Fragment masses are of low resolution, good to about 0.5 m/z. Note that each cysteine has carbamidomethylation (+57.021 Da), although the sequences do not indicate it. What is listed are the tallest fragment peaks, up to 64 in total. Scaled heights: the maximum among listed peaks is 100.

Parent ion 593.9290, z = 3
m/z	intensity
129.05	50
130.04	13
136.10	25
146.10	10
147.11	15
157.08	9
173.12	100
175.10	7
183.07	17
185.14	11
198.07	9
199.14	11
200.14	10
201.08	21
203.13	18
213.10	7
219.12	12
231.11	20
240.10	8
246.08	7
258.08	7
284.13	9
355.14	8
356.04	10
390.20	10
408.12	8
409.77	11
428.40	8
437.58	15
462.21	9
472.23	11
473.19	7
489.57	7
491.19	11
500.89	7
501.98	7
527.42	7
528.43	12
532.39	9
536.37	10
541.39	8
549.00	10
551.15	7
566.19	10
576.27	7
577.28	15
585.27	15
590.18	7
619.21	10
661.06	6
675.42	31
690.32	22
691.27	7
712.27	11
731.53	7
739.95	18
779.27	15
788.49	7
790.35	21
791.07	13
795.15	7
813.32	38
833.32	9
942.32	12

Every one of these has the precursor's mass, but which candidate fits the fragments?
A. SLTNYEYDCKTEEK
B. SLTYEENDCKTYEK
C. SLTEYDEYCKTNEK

The answer is C.

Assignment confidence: secure
Fragment annotation:
- 129.05: y1-18
- 136.10: imm. Y
- 147.11: y1
- 173.12: a2
- 183.07: b2-18
- 201.08: b2
- 246.08: y4^2+
- 258.08: y2-18
- 284.13: b3-18
- 390.20: y3
- 491.19: y4
- 536.37: y8^2+
- 576.27: b5-18
- 619.21: y5
- 675.42: y10^2+
- 739.95: y11^2+
- 779.27: y6
- 790.35: y12^2+
- 942.32: y7